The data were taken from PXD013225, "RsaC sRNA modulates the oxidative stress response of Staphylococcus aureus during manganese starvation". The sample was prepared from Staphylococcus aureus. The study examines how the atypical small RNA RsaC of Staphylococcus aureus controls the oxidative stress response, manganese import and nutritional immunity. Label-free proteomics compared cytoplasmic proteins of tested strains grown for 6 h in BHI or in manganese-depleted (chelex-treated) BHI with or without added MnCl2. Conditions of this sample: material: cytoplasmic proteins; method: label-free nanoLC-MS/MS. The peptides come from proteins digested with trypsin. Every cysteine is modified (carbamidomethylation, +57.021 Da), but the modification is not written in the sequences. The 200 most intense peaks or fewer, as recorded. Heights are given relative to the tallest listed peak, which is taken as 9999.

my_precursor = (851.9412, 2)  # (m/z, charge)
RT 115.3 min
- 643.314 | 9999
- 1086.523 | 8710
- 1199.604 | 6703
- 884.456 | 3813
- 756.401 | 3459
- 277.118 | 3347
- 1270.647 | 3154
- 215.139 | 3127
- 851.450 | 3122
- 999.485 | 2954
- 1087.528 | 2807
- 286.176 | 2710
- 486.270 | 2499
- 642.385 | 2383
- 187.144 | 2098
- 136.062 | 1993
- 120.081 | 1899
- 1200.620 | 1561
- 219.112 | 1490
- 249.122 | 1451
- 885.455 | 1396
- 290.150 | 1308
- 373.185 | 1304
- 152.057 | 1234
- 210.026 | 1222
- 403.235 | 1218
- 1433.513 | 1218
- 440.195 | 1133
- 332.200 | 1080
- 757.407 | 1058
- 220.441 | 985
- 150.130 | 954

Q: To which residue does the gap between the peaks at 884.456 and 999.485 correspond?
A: It works out to 115.029, which fits aspartate (D) (residue mass 115.027).

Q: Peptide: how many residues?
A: 17 residues in total.

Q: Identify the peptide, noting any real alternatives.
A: TIAFAISDGALPANEGR (almost certain)

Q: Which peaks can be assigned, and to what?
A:
y6: 643.314
y11: 1086.523
y12: 1199.604
y9: 884.456
y7: 756.401
y13: 1270.647
b2: 215.139
y10: 999.485
y11+i: 1087.528
b3: 286.176
b5-H2O: 486.270
a2: 187.144
imm. F: 120.081
internal-AF: 219.112
y9+i: 885.455
internal-AFA: 290.150
internal-IAFA: 403.235
internal-IAF: 332.200
y7+i: 757.407

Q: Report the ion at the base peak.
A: The signal at m/z 643.314 corresponds to y6, namely the last 6 residues (PANEGR), charge 1+.

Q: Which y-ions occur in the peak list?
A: y6, y7, y9, y10, y11, y12 and y13.